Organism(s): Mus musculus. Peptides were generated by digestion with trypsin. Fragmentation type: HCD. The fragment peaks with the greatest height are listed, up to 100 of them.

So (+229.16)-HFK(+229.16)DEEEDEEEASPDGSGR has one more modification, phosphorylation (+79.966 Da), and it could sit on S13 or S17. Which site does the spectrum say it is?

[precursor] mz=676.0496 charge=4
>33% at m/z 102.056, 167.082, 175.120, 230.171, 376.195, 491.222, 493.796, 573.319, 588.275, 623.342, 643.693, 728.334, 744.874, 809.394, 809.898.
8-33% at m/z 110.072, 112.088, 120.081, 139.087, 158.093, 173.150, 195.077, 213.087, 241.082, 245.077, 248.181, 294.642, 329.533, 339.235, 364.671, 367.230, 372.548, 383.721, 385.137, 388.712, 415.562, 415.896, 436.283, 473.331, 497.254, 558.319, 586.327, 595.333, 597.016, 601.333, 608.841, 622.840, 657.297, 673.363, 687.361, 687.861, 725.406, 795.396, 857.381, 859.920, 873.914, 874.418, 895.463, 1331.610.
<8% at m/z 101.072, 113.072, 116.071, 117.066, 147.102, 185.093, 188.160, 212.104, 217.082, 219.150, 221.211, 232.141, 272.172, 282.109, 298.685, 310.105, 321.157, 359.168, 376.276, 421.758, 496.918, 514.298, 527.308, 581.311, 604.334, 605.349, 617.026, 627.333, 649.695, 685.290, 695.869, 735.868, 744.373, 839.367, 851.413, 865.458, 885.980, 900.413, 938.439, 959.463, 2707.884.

The residue carrying it is S13: (+229.16)-HFK(+229.16)DEEEDEEEAS(+79.97)PDGSGR. ion(s): y4 at 376.195, y5 at 491.222 and y6 at 588.275 | fits: S13 | does not fit: S17.

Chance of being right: 0.99
Interpreted peaks: 175.120 is y1, 232.141 is y2, 376.195 is y4, 491.222 is y5, 588.275 is y6, 294.642 is y6²⁺, 367.230 is b1, 514.298 is b2, 436.283 is b3²⁺, 493.796 is b4²⁺, 329.533 is b4³⁺, 558.319 is b5²⁺, 372.548 is b5³⁺, 622.840 is b6²⁺, 415.562 is b6³⁺, 687.361 is b7²⁺, 744.874 is b8²⁺, 496.918 is b8³⁺, 809.394 is b9²⁺, 873.914 is b10²⁺, 938.439 is b11²⁺, 158.093 is y1-NH3, 359.168 is y4-NH3, 657.297 is y7-H3PO4, 728.334 is y8-H3PO4, 364.671 is y8-H3PO4²⁺, 857.381 is y9-H3PO4, 735.868 is b8-H2O²⁺, 339.235 is a1, 185.093 is int. PD-CO, 213.087 is int. PD, 217.082 is int. DE-CO, 245.077 is int. DE, 102.056 is imm E, 110.072 is imm H, 112.088 is imm R-NH3, 120.081 is imm F, 230.171 is whole tag, 415.896 is b6³⁺ 13C, 687.861 is b7²⁺ 13C, 809.898 is b9²⁺ 13C, 874.418 is b10²⁺ 13C